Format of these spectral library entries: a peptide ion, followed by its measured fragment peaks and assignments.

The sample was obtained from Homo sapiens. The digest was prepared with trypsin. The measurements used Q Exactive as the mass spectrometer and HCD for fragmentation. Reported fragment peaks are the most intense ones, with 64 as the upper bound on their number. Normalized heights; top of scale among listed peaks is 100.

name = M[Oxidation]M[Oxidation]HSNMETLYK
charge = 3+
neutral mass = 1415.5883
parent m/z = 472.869
| MZ | Intensity | ion |
| ----- | ----- | ----- |
| 136.08 | 100 | imm(Y) |
| 129.10 | 89 | y1-H2O |
| 310.18 | 89 | y2 |
| 524.31 | 73 | y4 |
| 184.00 | 70 |  |
| 147.11 | 67 | y1 |
| 347.01 | 44 |  |
| 431.18 | 27 |  |
| 635.34 | 25 | y5-H2O |
| 654.35 | 24 |  |
| 633.21 | 23 |  |
| 249.16 | 22 |  |
| 317.11 | 22 | b5 2+ |
| 653.35 | 21 | y5 |
| 423.26 | 19 | y3 |
| 130.09 | 17 | y1-NH3 |
| 345.02 | 15 |  |
| 175.12 | 15 |  |
| 230.11 | 14 |  |
| 120.08 | 14 |  |
| 162.02 | 11 |  |
| 215.14 | 10 | int TL |
| 121.40 | 8 |  |
END
Probability correct: 90%

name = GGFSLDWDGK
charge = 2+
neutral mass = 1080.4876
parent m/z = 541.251
| MZ | Intensity | ion |
| ----- | ----- | ----- |
| 120.08 | 100 | imm(F) |
| 820.38 | 37 | y7 |
| 620.27 | 27 | y5 |
| 204.13 | 24 | y2 |
| 505.24 | 20 | y4 |
| 733.35 | 20 | y6 |
| 319.16 | 19 | y3 |
| 184.00 | 13 |  |
| 207.11 | 8 | int FS-CO |
| 159.09 | 8 | imm(W) |
| 235.11 | 8 | int FS |
| 262.12 | 7 | b3 |
| 129.10 | 7 | y1-H2O |
| 331.14 | 6 | b4-H2O |
| 173.13 | 6 | int SL-CO |
| 301.06 | 5 |  |
| 291.04 | 5 |  |
| 302.11 | 5 | int DW |
| 199.18 | 5 |  |
| 349.15 | 4 | b4 |
| 217.10 | 4 | int FS-H2O |
| 177.10 | 4 | int GF-CO |
| 274.12 | 3 | int DW-CO |
| 186.12 | 2 | y2-H2O |
| 968.46 | 2 |  |
| 417.14 | 2 | int DWD |
| 802.37 | 2 | y7-H2O |
| 416.23 | 2 |  |
| 304.13 | 2 |  |
| 201.12 | 2 | int SL |
| 330.18 | 2 |  |
| 252.14 | 2 |  |
| 316.15 | 2 | int SLD |
| 359.13 | 2 |  |
| 399.20 | 2 |  |
| 473.18 | 2 |  |
| 377.14 | 1 |  |
| 147.11 | 1 | y1 |
| 136.08 | 1 |  |
| 229.12 | 1 | int LD |
| 205.10 | 1 | int GF |
| 130.09 | 1 | y1-NH3 |
| 183.11 | 1 | int SL-H2O |
END
Probability correct: 99%